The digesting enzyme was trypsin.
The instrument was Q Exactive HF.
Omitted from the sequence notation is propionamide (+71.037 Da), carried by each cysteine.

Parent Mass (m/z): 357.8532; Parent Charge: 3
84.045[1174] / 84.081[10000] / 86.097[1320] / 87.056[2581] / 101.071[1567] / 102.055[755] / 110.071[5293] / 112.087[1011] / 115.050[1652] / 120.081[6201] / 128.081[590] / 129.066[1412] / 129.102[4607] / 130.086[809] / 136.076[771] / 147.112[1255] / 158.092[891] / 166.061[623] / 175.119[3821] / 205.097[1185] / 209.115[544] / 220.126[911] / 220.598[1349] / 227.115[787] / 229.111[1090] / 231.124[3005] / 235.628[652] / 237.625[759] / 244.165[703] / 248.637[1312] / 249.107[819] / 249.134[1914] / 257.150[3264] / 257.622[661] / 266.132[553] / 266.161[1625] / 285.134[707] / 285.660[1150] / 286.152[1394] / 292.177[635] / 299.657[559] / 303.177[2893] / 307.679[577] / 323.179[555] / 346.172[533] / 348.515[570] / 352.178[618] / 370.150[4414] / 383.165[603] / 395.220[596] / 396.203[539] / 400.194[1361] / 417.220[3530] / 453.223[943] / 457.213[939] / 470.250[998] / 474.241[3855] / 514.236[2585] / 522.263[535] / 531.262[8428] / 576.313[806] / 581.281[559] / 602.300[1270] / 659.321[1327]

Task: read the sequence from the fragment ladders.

With m/z 357.8532 and charge 3+, the precursor has a neutral mass of 1070.538 Da.

Here is the y series, read from the C-terminus and starting from water plus a proton (19.018):
y1 175.119: +156.101 = R
y2 303.177: +128.058 = Q
y3 417.220: +114.043 = N
y4 474.241: +57.021 = G
y5 531.262: +57.021 = G
y6 602.300: +71.038 = A
y7 659.321: +57.021 = G
From the last y ion up to MH+: 412.22 = an unread stretch

b series, read from the N-terminus, beginning at a proton (1.007):
b2 266.161: +265.154 = possibly H + K (order not shown)
b4 470.250: +204.089 = possibly F + G (order not shown)

Joining the ladders at b 266.161 and y 659.321: 147.07 = F

Result: <265.154>FGAGGNQR, incomplete where a mass is shown.

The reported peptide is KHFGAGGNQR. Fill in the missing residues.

KH weighs 265.154, for the gap of 265.154.
The peptide's calculated mass is 1070.537 Da.

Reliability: very strong, 99%
Fragment ions:
* 84.081 = K-NH3 immonium
* 531.262 = y5+
* 120.081 = F immonium
* 110.071 = H immonium
* 474.241 = y4+
* 175.119 = y1+
* 417.220 = y3+
* 303.177 = y2+
* 514.236 = y5-NH3+
* 87.056 = N immonium
* 249.134 = b2-NH3+
* 115.050 = internal GG
* 266.161 = b2+
* 101.071 = Q immonium
* 129.066 = internal GA
* 286.152 = y2-NH3+
* 400.194 = y3-NH3+
* 659.321 = y7+
* 602.300 = y6+
* 205.097 = internal FG
* 84.045 = Q-NH3 immonium
* 229.111 = y4-NH3++
* 112.087 = R-NH3 immonium
* 470.250 = b4+
* 453.223 = b4-NH3+
* 457.213 = y4-NH3+
* 158.092 = y1-NH3+
* 227.115 = b4-NH3++
* 237.625 = y4++
* 285.134 = internal HF
* 257.622 = y5-NH3++
* 235.628 = b4++
* 352.178 = parent-NH3+++
* 395.220 = b3-H2O+
* 581.281 = b6-NH3+
* 299.657 = b6++
* 266.132 = y5++
* 209.115 = y3++
* 396.203 = b3-NH3+